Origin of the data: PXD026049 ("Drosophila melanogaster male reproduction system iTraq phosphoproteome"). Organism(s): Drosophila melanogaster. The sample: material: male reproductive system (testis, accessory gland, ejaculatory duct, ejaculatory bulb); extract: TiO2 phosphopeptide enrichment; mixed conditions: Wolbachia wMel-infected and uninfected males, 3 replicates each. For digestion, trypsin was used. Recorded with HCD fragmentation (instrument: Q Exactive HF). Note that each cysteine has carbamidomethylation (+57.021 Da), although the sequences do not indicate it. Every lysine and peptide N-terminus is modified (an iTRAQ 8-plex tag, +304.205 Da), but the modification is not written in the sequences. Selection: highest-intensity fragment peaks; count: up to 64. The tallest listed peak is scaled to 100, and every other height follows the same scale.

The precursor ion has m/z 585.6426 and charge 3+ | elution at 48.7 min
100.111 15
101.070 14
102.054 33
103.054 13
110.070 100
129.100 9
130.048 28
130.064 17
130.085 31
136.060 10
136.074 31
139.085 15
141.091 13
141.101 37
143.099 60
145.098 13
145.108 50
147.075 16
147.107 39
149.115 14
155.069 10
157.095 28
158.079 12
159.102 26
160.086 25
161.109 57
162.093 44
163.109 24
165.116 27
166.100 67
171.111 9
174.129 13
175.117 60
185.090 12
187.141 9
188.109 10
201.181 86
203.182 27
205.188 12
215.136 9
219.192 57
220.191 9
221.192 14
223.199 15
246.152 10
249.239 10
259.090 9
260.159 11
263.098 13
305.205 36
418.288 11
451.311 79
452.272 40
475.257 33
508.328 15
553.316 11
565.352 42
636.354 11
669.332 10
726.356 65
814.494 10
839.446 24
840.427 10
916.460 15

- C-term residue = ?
  R = arginine.

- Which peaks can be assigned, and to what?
  175.117: y1, 246.152: y2, 475.257: y4, 669.332: y6, 726.356: y7, 839.446: y8, 452.272: b1, 553.316: b2, 916.460: b5, 636.354: b3-H2O, 101.070: immonium Q, 110.070: immonium H

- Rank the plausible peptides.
  FTTFDLGGHTQAR, 99%